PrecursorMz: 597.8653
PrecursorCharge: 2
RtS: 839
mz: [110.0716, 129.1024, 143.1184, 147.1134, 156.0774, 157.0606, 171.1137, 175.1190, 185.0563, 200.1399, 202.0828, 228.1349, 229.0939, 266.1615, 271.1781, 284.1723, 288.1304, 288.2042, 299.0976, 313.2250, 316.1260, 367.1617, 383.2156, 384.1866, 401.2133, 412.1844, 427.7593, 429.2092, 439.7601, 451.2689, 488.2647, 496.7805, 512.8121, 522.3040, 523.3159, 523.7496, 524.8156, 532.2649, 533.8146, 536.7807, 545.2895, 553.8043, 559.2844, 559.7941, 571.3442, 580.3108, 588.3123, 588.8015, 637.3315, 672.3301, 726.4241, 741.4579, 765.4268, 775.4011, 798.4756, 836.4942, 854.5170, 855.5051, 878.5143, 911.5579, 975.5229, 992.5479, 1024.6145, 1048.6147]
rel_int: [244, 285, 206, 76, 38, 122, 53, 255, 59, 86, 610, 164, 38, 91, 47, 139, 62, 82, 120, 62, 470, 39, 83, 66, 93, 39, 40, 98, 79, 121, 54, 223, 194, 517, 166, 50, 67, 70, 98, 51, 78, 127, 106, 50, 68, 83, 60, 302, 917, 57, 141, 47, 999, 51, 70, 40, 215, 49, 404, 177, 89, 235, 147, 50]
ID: AVGIKESLIHK
Confidence: 99%
Molecular formula: C54H95N15O15
Monoisotopic mass: 1193.7132 Da
Precursor mass error: +2.4 ppm
Intensity explained: 25%
From protein: Conserved hypothetical archaeal protein (MMP1646, Q6LWR1)
Organism: Methanococcus maripaludis
Measured neutral mass: 1193.716 Da
Matched peaks: 129.1024 (y_1-H2O) | 110.0716 (H immonium) | 854.5170 (y_7) | 143.1184 (a_2) | 512.8121 (y_9²⁺) | 911.5579 (b_9) | 228.1349 (b_3) | 1024.6145 (y_9) | 726.4241 (y_6) | 284.1723 (y_2) | 266.1615 (y_2-H2O) | 200.1399 (a_3) | 147.1134 (y_1) | 798.4756 (b_8) | 524.8156 (b_10²⁺) | 171.1137 (b_2) | 1048.6147 (b_10) | 427.7593 (y_7²⁺) | 836.4942 (y_7-H2O)
Looks chimeric with: SNNLKDAYIR/2 at m/z 597.32, with 175.1190 (y_1) | 202.0828 (b_2) | 288.2042 (y_2) | 316.1260 (b_3) | 429.2092 (b_4) | 451.2689 (y_3) | 522.3040 (y_4) | 637.3315 (y_5) | 672.3301 (b_6) | 765.4268 (y_6) | 878.5143 (y_7)

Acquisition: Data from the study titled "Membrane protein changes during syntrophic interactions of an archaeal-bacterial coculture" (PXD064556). The study's record names Nitratidesulfovibrio vulgaris str. Hildenborough and Methanococcus maripaludis S2. Recorded for this sample: treatment: monoculture; material: whole cells; medium: CCMA medium, anaerobic, 37 °C; time: stationary phase. The sample was digested using trypsin. The measurements used Orbitrap Exploris 480 as the mass spectrometer and HCD for fragmentation.